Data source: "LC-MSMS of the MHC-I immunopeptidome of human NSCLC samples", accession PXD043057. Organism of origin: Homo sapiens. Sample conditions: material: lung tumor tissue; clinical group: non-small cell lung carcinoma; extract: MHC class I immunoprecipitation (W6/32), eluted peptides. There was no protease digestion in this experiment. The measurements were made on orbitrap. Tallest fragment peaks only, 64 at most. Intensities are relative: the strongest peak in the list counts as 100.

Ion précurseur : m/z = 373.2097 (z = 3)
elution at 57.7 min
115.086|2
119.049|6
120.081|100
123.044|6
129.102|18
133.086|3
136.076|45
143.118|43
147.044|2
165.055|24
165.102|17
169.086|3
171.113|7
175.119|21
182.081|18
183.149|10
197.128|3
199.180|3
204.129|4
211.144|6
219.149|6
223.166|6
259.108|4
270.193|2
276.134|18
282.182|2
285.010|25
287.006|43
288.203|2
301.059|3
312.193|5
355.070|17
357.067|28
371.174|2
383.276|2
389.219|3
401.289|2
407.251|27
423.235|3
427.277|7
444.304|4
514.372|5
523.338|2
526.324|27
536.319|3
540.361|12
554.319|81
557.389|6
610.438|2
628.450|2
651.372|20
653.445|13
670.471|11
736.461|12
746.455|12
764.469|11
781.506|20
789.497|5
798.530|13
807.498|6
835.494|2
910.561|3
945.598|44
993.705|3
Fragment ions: 120.081 is Imm-F; 136.076 is Imm-Y; 182.081 is y1; 204.129 is b3 2+; 270.193 is b2; 282.182 is int PLA; 407.251 is b3; 526.324 is a4; 554.319 is b4; 651.372 is b5; 807.498 is a7; 835.494 is b7
Peptide call: RIHFPLATY, secure, 99%
Theoretical neutral mass: 1116.6080 Da
Matched intensity: 39%
Backbone bonds with an ion: 6 of 8
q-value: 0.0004
Measured neutral mass: 1116.607 Da
Order not fixed by the main ion series: R1-I2, L6-A7
Likely interfering peptide: AVFQIILRR (3+), giving 171.113 is b2; 175.119 is y1; 444.304 is y3; 557.389 is y4; 670.471 is y5; 798.530 is y6; 945.598 is y7